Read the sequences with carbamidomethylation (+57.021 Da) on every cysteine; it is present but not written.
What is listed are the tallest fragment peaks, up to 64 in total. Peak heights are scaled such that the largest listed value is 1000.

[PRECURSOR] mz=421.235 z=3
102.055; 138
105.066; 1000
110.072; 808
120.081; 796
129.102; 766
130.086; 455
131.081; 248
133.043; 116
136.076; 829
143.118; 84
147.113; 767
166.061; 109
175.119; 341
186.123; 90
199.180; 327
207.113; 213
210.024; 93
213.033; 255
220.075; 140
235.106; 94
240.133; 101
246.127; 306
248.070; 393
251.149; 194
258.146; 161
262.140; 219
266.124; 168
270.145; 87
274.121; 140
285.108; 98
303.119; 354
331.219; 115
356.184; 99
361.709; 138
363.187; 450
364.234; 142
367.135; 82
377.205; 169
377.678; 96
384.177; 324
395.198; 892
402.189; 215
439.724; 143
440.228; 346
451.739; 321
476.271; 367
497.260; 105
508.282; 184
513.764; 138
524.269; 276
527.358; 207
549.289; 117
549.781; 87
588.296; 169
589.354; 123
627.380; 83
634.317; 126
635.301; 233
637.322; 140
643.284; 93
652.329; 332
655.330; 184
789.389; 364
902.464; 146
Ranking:
  [Formyl]-HHVLGTIITDK [likely]
Assignments: 147.113 y1 | 262.140 y2 | 363.187 y3 | 476.271 y4 | 589.354 y5 | 166.061 b1 | 303.119 b2 | 402.189 b3 | 129.102 y1-H2O | 130.086 y1-NH3 | 285.108 b2-H2O | 384.177 b3-H2O | 497.260 b4-H2O | 655.330 b6-H2O | 549.289 b10-H2O^2 | 110.072 immonium H

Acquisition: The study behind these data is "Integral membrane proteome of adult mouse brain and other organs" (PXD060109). This one is from Mus musculus. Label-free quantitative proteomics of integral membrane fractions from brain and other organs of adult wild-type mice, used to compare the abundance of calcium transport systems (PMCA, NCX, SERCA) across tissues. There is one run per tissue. Recorded for this sample: genotype: wild type; material: skeletal muscle; extract: integral membrane fraction (carbonate-extracted); time: adult. The proteins had been digested by trypsin.